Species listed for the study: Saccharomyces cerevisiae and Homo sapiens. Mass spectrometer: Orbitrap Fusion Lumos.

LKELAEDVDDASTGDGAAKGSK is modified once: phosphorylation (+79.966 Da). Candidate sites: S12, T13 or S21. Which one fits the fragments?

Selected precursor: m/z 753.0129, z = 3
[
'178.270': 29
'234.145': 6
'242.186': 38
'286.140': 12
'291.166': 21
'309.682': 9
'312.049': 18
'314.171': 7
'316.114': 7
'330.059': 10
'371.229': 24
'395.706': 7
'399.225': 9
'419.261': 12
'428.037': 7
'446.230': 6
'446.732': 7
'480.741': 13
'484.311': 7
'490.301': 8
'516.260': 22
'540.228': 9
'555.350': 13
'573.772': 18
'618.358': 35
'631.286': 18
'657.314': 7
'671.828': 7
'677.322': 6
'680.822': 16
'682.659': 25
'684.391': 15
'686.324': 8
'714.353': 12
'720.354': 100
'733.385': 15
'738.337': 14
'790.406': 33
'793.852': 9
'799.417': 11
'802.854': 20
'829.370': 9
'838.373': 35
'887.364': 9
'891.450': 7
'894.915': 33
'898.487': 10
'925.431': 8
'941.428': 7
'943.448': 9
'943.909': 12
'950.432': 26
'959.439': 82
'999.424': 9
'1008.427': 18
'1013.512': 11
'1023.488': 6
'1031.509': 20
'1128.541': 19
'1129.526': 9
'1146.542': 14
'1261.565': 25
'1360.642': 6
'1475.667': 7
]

Modification site S12, peptide LKELAEDVDDAS(+79.97)TGDGAAKGSK. What is seen for y10++ at 446.230 and y10+ at 891.450 fits S12 and does not fit T13. Compatible with y3+ at 291.166, y7+ at 618.358 and y9+ at 790.406: S12. Not compatible: S21.

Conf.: 0.99
Peak annotations: y2+ at 234.15; y3+ at 291.17; y4+ at 419.26; y5+ at 490.30; y7+ at 618.36; y7++ at 309.68; y8+ at 733.39; y9+ at 790.41; y9++ at 395.71; y10+ at 891.45; y10++ at 446.23; y18++ at 887.36; y19++ at 943.91; y20++ at 1008.43; b2+ at 242.19; b3+ at 371.23; b4+ at 484.31; b5+ at 555.35; b6+ at 684.39; b7+ at 799.42; b8+ at 898.49; b9+ at 1013.51; b10+ at 1128.54; y11-H3PO4++ at 480.74; y12-H3PO4+ at 1031.51; y12-H3PO4++ at 516.26; y13-H3PO4+ at 1146.54; y13-H3PO4++ at 573.77; y14-H3PO4+ at 1261.57; y14-H3PO4++ at 631.29; y15-H3PO4+ at 1360.64; y15-H3PO4++ at 680.82; y16-H3PO4+ at 1475.67; y16-H3PO4++ at 738.34; y17-H3PO4++ at 802.85; y18-H3PO4++ at 838.37; y19-H3PO4++ at 894.92; y20-H3PO4++ at 959.44; y20-H2O++ at 999.42; y21-H3PO4++ at 1023.49; prec-H3PO4+++ at 720.35; int(ELA) at 314.17; int(AED) at 316.11; b10+ iso1 at 1129.53